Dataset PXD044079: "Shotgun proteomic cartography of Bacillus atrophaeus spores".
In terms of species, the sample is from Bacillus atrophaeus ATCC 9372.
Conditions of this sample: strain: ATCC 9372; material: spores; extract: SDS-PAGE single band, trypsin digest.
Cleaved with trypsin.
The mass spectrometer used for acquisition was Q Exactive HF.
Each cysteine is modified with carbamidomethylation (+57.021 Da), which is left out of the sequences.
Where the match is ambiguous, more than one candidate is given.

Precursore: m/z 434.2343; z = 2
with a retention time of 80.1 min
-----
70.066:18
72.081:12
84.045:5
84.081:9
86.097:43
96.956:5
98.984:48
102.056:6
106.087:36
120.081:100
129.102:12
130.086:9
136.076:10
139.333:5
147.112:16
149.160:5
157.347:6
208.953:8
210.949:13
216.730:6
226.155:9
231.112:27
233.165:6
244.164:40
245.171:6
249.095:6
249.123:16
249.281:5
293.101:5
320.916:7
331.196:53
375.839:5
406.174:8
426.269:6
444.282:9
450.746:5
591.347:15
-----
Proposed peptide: EFFLSPK
Match probability: 0.99
Modified residues: none | Error: +0.3 ppm | Backbone bonds with an ion: 5 of 6 | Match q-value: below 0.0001 | Protein: High affinity arginine ABC transporter (ATP-binding protein) (BATR1942_10290, A0ABM5LYL3) | Residues: 222-228 | Organism: Bacillus atrophaeus | Measured neutral mass: 866.454 Da | Order not fixed by the main ion series: E1-F2
Peaks accounted for: 120.08 imm F, 331.20 y3, 86.10 imm L/I, 244.16 y2, 70.07 imm P, 249.12 a2, 147.11 y1, 591.35 y5, 129.10 y1-H2O, 84.08 imm K-NH3, 226.16 y2-H2O, 130.09 y1-NH3, 444.28 y4, 406.17 b3-H2O, 426.27 y4-H2O, 102.06 a1, 84.05 imm E-H2O